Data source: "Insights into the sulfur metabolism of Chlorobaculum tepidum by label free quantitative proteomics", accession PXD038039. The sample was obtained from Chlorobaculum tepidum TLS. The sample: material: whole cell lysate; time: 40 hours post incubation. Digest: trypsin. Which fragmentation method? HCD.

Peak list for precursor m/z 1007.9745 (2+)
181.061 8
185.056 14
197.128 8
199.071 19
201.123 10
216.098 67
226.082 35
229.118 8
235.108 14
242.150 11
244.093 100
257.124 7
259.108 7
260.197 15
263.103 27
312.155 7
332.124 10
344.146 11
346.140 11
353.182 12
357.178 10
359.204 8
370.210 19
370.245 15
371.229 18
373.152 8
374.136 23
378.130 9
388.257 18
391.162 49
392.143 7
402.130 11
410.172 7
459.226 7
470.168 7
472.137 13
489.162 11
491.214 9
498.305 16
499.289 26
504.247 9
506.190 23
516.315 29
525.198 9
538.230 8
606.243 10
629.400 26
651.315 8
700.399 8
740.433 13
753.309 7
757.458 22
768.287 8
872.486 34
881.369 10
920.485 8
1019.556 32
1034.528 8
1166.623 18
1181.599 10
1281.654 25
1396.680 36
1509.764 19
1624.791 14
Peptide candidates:
1) NEFDLDDFFDQLQQLK	0.99
Modifications: none
Molecular formula: C91H131N21O31
Calculated mass: 2013.9320 Da
Error: +1.2 ppm
Intensity explained: 80%
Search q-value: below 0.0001
From protein: Signal recognition particle protein (ffh, Q8KD87)
Matched peaks: 201.123 -> internal DL-CO | 216.098 -> a2 | 226.082 -> b2-H2O | 229.118 -> internal DL | 235.108 -> internal FD-CO | 242.150 -> internal QL | 244.093 -> b2 | 257.124 -> internal QQ | 260.197 -> y2 | 263.103 -> internal FD | 344.146 -> internal DLD | 357.178 -> internal DQL | 370.210 -> internal QLQ | 370.245 -> y3-H2O | 371.229 -> y3-NH3 | 373.152 -> b3-H2O | 374.136 -> b3-NH3 | 378.130 -> internal DDF | 388.257 -> y3 | 391.162 -> b3 | 392.143 -> internal EFD | 410.172 -> internal DFF | 489.162 -> b4-NH3 | 491.214 -> internal FDLD | 498.305 -> y4-H2O | 499.289 -> y4-NH3 | 504.247 -> internal FDQL | 506.190 -> b4 | 516.315 -> y4 | 525.198 -> internal DDFF | 538.230 -> internal FFDQ | 629.400 -> y5 | 740.433 -> y6-NH3 | 757.458 -> y6 | 872.486 -> y7 | 1019.556 -> y8 | 1166.623 -> y9 | 1281.654 -> y10 | 1396.680 -> y11 | 1509.764 -> y12 | 1624.791 -> y13